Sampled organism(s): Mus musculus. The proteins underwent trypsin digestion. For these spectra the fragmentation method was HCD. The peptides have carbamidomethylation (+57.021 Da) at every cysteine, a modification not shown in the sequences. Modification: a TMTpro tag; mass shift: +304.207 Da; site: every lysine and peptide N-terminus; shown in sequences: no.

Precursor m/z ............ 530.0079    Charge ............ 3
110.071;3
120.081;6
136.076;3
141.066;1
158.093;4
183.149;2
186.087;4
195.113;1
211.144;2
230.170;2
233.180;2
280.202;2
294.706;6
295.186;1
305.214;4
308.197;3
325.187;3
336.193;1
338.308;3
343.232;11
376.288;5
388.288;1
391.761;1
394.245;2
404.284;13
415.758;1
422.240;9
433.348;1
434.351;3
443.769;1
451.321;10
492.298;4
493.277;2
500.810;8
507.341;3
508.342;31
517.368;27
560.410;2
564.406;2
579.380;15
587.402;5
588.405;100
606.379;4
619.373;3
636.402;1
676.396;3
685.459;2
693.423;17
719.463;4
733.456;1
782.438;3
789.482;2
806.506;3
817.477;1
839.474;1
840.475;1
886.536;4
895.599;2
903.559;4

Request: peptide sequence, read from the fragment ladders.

Precursor m/z 530.0079 at 3+ works out to 1587.002 Da neutral mass.

y ions read from the C-terminal end; the starting point is water plus a proton (19.018):
y1 451.321: +432.303 = K(+304.21)
y2 508.342: +57.021 = G
y3 579.380: +71.038 = A
y4 693.423: +114.043 = N
y5 806.506: +113.083 = L/I
y6 903.559: +97.053 = P
Spacing between the final y ion and MH+: 684.45 = a gap, left open

b-ion ladder, read starting at the N-terminus, from a single proton (1.007):
b1 404.284: +403.277 = V with the terminal +304.21
b2 517.368: +113.084 = L/I
b3 588.405: +71.037 = A
b4 685.459: +97.054 = P
b6 895.599: +210.140 = a mass that would fit L/I + P

Matched to VIAPPLNAGK, 1587.001 Da calc. These steps cannot tell L from I.

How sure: very strong, 99%
Matched peaks:
  158.093 int(NA-CO)
  183.149 int(PL-CO)
  186.087 int(NA)
  195.113 int(PP)
  211.144 int(PL)
  305.214 tag ion
  308.197 int(PPL)
  325.187 int(PLN)
  376.288 a1
  404.284 b1
  422.240 int(PPLN)
  443.769 y6-NH3^2+
  451.321 y1
  492.298 y7-NH3^2+
  493.277 int(PPLNA)
  500.810 y7^2+
  508.342 y2
  517.368 b2
  560.410 a3
  579.380 y3
  588.405 b3
  676.396 y4-NH3
  685.459 b4
  693.423 y4
  789.482 y5-NH3
  806.506 y5
  886.536 y6-NH3
  895.599 b6
  903.559 y6